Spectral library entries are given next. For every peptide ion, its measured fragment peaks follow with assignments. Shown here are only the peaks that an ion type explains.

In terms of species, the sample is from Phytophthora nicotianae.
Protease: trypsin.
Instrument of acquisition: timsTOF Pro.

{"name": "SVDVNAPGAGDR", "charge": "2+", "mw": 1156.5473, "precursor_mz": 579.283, "mz": [302.1360,373.2110,401.2050,475.2310,498.2210,568.2740,572.2800,586.2930,643.3220,723.3370,740.3350,757.3610,856.4300,954.4260,971.4600], "intensity": [165,95,64,107,40,60,999,186,366,30,42,881,309,234,697], "annotation": ["b3","a4","b4","y5","b5-NH3","b6-H2O","y6","b6","y7","b8-NH3","y8-NH3","y8","y9","y10-NH3","y10"]}
Reliability: 0.99

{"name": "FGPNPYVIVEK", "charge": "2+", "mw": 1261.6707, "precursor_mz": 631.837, "mz": [276.1550,416.1960,488.3050,558.3040,571.2830,750.4380,775.3820,847.4960,888.4570,961.5370,1058.5830,1098.5780,1115.5890,1262.6780], "intensity": [31,59,50,151,33,55,25,476,31,36,512,57,99,999], "annotation": ["y2","b4","y4","y10^2","internal PNPYV","y6","b7","y7","b8","y8","y9","b10-H2O","y10","parent"]}
Reliability: 0.90

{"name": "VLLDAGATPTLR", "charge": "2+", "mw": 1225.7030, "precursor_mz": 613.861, "mz": [326.2430,342.2050,441.2740,486.3050,498.7790,512.3040,587.3540,640.3710,658.3930,715.4130,786.4530,883.4700,901.4790,996.5550,1014.5630,1127.6490], "intensity": [34,37,67,211,27,98,239,67,198,974,548,27,999,51,963,130], "annotation": ["b3","internal LLD","b4","y4","y10-H2O^2","b5","y5","b7","y6","y7","y8","y9-H2O","y9","y10-H2O","y10","y11"]}
Reliability: 0.99

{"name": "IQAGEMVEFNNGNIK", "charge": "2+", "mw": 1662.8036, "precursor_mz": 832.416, "mz": [242.1520,313.1830,431.2650,499.2550,545.3050,630.2930,659.3490,701.3670,729.3650,806.4170,823.4060,858.4080,918.4430,935.4590,1005.4810,1034.5310,1165.5699,1294.6050,1351.6390,1405.6580,1422.6780,1532.7180,1550.7321,1663.8140], "intensity": [28,18,14,65,28,70,55,16,78,128,26,55,12,219,18,129,97,17,56,13,196,34,140,999], "annotation": ["b2","b3","y4","b5","y5","b6","y6","a7","b7","y7","parent-H2O^2","b8","y8-NH3","y8","b9","y9","y10","y11","y12","y13-NH3","y13","y14-H2O","y14","parent"]}
Reliability: 0.99